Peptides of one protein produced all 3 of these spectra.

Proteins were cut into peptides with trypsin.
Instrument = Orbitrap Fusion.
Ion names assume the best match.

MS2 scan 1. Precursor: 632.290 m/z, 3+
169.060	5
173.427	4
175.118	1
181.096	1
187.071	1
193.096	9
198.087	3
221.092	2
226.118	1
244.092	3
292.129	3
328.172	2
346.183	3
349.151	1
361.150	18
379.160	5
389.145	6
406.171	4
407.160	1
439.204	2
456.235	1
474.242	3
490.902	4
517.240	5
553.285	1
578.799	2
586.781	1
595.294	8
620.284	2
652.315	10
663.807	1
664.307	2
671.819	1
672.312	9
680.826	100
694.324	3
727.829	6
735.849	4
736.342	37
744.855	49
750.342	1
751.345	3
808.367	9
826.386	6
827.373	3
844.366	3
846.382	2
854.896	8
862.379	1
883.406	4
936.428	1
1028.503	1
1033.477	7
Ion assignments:
- 175.118: y1
- 346.183: y3
- 474.242: y4
- 694.324: y6
- 751.345: y7
- 808.367: y8
- 936.428: y9
- 1033.477: y10
- 517.240: y10++
- 595.294: y11++
- 652.315: y12++
- 680.826: y13++
- 744.855: y14++
- 826.386: y15++
- 854.896: y16++
- 883.406: y17++
- 187.071: b2
- 244.092: b3
- 862.379: b8
- 328.172: y3-H2O
- 586.781: y11-NH3++
- 672.312: y13-NH3++
- 736.342: y14-NH3++
- 846.382: y16-NH3++
- 169.060: b2-H2O
- 389.145: b4-H2O
- 844.366: b8-H2O
- 193.096: int GY-CO
- 221.092: int GY
- 226.118: int PQ
- 292.129: int YQ
- 349.151: int GYQ
- 406.171: int GGYQ
Peptide: EGGYQGNRPQGGGYQGNR (99%)

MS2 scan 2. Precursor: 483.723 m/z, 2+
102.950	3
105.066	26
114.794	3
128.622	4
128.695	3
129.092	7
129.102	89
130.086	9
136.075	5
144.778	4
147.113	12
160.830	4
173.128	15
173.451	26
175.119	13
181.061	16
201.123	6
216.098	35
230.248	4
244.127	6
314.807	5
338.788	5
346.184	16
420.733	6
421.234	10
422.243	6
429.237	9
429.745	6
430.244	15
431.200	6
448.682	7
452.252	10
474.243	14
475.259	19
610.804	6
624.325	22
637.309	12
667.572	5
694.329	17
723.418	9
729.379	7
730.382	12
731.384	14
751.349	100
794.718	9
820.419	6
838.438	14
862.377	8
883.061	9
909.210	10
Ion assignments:
- 175.119: y1
- 346.184: y3
- 474.243: y4
- 637.309: y5
- 694.329: y6
- 751.349: y7
- 216.098: b2
- 862.377: y8-NH3
- 136.075: imm. Y
Peptide: SQGGYQGNR (99%)

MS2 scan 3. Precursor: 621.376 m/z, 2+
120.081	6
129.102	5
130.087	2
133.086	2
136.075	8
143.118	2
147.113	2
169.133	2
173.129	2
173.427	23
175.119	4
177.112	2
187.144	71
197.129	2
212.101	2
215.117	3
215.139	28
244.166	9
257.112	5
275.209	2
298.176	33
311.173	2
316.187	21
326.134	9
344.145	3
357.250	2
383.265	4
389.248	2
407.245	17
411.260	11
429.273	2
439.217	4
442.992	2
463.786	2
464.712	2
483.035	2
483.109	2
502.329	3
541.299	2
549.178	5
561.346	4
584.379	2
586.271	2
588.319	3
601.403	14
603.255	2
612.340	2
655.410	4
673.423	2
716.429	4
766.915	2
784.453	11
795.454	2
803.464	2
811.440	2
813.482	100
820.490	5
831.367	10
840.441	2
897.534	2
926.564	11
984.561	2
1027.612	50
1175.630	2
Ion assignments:
- 175.119: y1
- 389.248: y3
- 502.329: y4
- 601.403: y5
- 716.429: y6
- 813.482: y7
- 407.245: y7++
- 926.564: y8
- 463.786: y8++
- 1027.612: y9
- 215.139: b2
- 316.187: b3
- 429.273: b4
- 584.379: y5-NH3
- 197.129: b2-H2O
- 298.176: b3-H2O
- 411.260: b4-H2O
- 187.144: a2
Peptide: TITLPDVLTIR (99%)

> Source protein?
Translation initiation factor IF-2 (infB, A0ABV1D8T9, Enterocloster hominis).

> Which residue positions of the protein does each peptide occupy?
SQGGYQGNR (241-249), EGGYQGNRPQGGGYQGNR (250-267), TITLPDVLTIR (453-463).

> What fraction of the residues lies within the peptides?
They cover 38 of 1033 residues (4%).